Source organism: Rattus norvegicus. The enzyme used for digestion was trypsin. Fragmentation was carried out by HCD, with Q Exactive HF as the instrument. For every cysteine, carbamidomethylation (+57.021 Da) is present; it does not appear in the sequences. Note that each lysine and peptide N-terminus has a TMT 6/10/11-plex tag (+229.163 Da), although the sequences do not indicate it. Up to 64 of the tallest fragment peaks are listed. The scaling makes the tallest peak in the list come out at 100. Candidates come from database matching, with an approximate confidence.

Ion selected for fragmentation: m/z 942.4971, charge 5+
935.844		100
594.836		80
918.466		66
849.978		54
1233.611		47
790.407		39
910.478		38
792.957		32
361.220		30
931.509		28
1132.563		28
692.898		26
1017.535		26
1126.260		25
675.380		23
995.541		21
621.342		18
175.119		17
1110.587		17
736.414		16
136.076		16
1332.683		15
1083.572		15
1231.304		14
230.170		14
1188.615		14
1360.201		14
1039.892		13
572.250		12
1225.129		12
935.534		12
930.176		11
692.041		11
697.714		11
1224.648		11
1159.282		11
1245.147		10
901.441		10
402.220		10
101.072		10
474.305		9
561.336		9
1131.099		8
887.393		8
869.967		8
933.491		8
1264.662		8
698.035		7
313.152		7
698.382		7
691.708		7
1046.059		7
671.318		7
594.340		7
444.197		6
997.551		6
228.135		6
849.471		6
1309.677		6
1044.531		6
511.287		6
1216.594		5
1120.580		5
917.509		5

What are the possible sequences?
GDSPASSKPVSINYQTEIDKPSQMQVTDVQDNSISVR
P(correct): 0.99

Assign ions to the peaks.
- 935.844: b(20)+++
- 594.836: b(8)++
- 918.466: y(8)
- 849.978: b(13)++
- 1233.611: y(11)
- 790.407: y(7)
- 792.957: b(12)++
- 361.220: y(3)
- 931.509: b(14)++
- 1132.563: y(10)
- 692.898: b(10)++
- 1017.535: y(9)
- 1126.260: b(25)+++
- 675.380: y(6)
- 995.541: b(15)++
- 175.119: y(1)
- 1110.587: b(17)++
- 736.414: b(11)++
- 136.076: immonium Y
- 1332.683: y(12)
- 1083.572: b(24)+++
- 1231.304: b(28)+++
- 230.170: tag ion
- 1188.615: y(19)++
- 1360.201: y(22)++
- 1039.892: b(23)+++
- 572.250: internal-PSQMQ
- 1224.648: b(19)++
- 1159.282: b(26)+++
- 1245.147: y(20)++
- 901.441: y(8)-NH3
- 402.220: b(2)
- 101.072: immonium Q
- 474.305: y(4)
- 561.336: y(5)
- 1131.099: y(18)++
- 313.152: internal-PSQ
- 1046.059: b(16)++
- 671.318: internal-PSQMQV
- 228.135: internal-IN
- 1309.677: y(21)++
- 511.287: internal-PVSIN
- 1216.594: y(11)-NH3

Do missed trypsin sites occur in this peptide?
No missed cleavages.

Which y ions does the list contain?
y1, y3, y4, y5, y6, y7, y8, y9, y10, y11, y12, y18, y19, y20, y21 and y22.